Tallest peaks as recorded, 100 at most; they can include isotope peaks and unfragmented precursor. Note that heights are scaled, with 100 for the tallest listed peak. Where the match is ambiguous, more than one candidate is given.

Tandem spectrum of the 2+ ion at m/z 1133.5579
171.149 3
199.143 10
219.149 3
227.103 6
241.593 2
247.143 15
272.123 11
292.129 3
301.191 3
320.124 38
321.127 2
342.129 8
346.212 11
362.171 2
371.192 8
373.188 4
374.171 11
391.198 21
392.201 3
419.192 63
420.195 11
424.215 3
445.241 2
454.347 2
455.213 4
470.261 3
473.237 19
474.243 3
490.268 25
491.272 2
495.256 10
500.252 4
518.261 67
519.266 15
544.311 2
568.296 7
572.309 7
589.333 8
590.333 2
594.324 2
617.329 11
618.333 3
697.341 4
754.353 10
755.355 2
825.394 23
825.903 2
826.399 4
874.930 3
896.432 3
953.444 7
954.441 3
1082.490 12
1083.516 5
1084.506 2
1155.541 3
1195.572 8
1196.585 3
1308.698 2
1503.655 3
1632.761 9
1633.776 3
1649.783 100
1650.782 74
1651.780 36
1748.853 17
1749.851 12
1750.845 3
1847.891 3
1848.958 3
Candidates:
  GDFVVVPEDLLEQAC[+57.0215]VANYK [99%]
Mass error: +1.1 ppm
Intensity explained: 88%
Bonds covered: 12 of 19
Order taken from the database: G1-F3, P7-L10, N18-K20
Ions assigned: 171.149 [internal-VV-CO], 199.143 [internal-VV], 219.149 [internal-FV-CO], 227.103 [internal-PE], 247.143 [internal-FV], 292.129 [a3], 320.124 [b3], 321.127 [b3 M+1], 342.129 [internal-PED], 346.212 [internal-FVV], 362.171 [internal-DFV], 371.192 [internal-LEQ], 391.198 [a4], 392.201 [a4 M+1], 419.192 [b4], 420.195 [b4 M+1], 424.215 [y3], 455.213 [internal-PEDL], 490.268 [a5], 491.272 [a5 M+1], 495.256 [y4], 500.252 [b5-H2O], 518.261 [b5], 519.266 [b5 M+1], 568.296 [internal-PEDLL], 589.333 [a6], 590.333 [a6 M+1], 594.324 [y5], 617.329 [b6], 618.333 [b6 M+1], 697.341 [internal-PEDLLE], 754.353 [y6], 755.355 [y6 M+1], 825.394 [y7], 826.399 [y7 M+1], 874.930 [y15++], 953.444 [y8], 954.441 [y8 M+1], 1082.490 [y9], 1195.572 [y10], 1196.585 [y10 M+1], 1632.761 [y14-NH3], 1633.776 [y14-NH3 M+1], 1649.783 [y14], 1650.782 [y14 M+1], 1651.780 [y14 M+2], 1748.853 [y15], 1749.851 [y15 M+1], 1750.845 [y15 M+2]

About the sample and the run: The specimen is from Caenorhabditis elegans. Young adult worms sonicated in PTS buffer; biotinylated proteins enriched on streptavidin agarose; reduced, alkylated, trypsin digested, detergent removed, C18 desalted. Experimental condition: material: whole animals, neuronal proteins labelled by TurboID; genotype: pkc-1(nj3) loss of function; pan-neuronal TurboID; time: young adult; extract: streptavidin-enriched proteins, total peptides. Peptides were generated by digestion with trypsin. Precursors were fragmented using HCD; instrument: Q Exactive HF.